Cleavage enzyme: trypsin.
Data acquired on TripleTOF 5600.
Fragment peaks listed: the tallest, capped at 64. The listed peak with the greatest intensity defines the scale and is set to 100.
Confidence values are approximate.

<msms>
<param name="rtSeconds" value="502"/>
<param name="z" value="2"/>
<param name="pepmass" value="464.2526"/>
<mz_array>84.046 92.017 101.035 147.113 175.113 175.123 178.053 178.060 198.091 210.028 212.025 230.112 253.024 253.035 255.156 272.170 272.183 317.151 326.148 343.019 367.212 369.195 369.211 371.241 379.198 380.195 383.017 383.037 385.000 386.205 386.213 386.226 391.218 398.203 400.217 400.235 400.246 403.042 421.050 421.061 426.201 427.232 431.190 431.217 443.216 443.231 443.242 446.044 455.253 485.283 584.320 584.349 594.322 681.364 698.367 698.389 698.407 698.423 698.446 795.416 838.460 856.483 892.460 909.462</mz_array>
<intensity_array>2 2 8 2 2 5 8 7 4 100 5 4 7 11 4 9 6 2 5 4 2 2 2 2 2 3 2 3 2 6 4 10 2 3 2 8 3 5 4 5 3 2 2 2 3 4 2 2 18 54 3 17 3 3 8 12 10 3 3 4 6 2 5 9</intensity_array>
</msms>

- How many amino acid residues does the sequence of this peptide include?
  Length: 9 residues.

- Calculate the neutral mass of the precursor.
  926.491 Da, where the mass equals 2 times (m/z − 1.00728).

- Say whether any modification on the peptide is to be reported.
  Negative.

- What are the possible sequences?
  AGTNVVNPR
P(correct): 99%

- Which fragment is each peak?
  230.11,b3+
272.17,y2+
326.15,b4-H2O+
386.21,y3+
391.22,y7-H2O++
400.22,y7++
426.20,b5-NH3+
443.22,b5+
455.25,precursor-H2O++
485.28,y4+
584.35,y5+
681.36,y6-NH3+
698.39,y6+

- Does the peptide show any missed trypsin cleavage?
  No missed cleavages.

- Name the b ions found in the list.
  b3 and b5.